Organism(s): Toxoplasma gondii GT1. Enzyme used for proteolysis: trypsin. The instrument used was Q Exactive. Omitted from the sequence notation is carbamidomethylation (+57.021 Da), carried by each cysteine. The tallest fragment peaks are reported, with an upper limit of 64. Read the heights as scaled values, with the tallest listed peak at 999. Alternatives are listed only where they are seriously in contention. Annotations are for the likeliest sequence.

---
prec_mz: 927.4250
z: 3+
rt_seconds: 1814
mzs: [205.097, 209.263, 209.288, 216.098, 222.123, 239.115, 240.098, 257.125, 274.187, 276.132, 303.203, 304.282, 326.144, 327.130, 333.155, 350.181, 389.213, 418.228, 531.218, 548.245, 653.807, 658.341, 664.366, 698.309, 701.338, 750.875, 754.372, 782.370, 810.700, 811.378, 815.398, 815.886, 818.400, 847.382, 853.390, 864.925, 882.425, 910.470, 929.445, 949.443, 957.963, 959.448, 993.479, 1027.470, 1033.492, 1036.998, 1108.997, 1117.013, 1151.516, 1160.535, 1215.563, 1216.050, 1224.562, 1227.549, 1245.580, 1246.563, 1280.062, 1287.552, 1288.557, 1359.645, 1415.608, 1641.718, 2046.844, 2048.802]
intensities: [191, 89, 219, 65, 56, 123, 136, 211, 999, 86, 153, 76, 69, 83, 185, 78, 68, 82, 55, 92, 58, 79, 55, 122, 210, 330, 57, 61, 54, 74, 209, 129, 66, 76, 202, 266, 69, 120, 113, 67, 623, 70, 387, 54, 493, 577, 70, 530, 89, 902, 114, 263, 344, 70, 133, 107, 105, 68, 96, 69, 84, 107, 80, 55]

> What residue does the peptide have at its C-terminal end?
Arginine (R).

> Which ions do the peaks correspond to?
{"y2": 274.187, "y3": 389.213, "y7": 818.400, "y10": 1033.492, "y12": 1245.580, "y13^2": 701.338, "y14^2": 750.875, "y15^2": 815.398, "y16^2": 864.925, "y17^2": 929.445, "y18^2": 957.963, "y19^2": 993.479, "y20^2": 1036.998, "y21^2": 1117.013, "y22^2": 1160.535, "y23^2": 1224.562, "b2": 205.097, "b3": 333.155, "b5": 548.245, "y9-NH3": 959.448, "y12-H2O": 1227.549, "y18-NH3^2": 949.443, "y22-H2O^2": 1151.516, "y23-H2O^2": 1215.563, "y23-NH3^2": 1216.050, "y24-NH3^2": 1280.062, "b5-NH3": 531.218, "int(QS)": 216.098, "int(QQ)": 257.125, "int(FQ)": 276.132}

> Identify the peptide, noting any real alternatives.
  GFQQSCSAGEVEVRPDGSASVNEDVR (prob. 0.99)

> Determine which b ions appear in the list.
b2, b3 and b5.